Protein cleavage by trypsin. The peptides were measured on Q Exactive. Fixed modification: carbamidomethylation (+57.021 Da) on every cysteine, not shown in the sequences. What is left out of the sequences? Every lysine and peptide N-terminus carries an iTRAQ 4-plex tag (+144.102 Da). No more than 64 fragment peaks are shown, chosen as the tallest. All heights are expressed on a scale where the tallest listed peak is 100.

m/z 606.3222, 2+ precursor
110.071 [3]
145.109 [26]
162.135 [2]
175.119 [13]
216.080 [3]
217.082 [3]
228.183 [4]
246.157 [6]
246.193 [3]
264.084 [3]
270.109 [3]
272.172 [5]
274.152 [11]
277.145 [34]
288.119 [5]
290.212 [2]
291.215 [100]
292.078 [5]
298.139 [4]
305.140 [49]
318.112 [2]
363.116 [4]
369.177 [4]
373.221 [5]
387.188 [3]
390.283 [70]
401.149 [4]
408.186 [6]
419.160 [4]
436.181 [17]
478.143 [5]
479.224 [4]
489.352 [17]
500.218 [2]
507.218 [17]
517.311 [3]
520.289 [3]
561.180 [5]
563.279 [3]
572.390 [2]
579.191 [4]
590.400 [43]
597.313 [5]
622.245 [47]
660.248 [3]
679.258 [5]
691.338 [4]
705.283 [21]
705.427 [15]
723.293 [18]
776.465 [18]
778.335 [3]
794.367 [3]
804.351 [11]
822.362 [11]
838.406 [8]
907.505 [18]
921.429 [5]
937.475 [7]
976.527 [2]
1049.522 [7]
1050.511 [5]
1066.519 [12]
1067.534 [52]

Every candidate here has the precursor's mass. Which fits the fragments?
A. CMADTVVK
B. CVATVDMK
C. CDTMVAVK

Answer: A
Matched b and y ions stand at 14 for A, 4 for B and 6 for C.

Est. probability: 99%
Fragment matches: {"tag ion": 145.109, "int(DT)": 217.082, "int(ADT-H2O)": 270.109, "a1+": 277.145, "int(ADT)": 288.119, "y1+": 291.215, "b1+": 305.140, "int(MAD)": 318.112, "int(ADTV)": 387.188, "y2+": 390.283, "a2+": 408.186, "int(MADT)": 419.160, "b2+": 436.181, "a3+": 479.224, "y3+": 489.352, "b3+": 507.218, "y4-H2O+": 572.390, "y4+": 590.400, "precursor-H2O++": 597.313, "b4+": 622.245, "b5-H2O+": 705.283, "y5+": 705.427, "b5+": 723.293, "y6+": 776.465, "a6+": 794.367, "b6-H2O+": 804.351, "b6+": 822.362, "y7+": 907.505, "b7+": 921.429}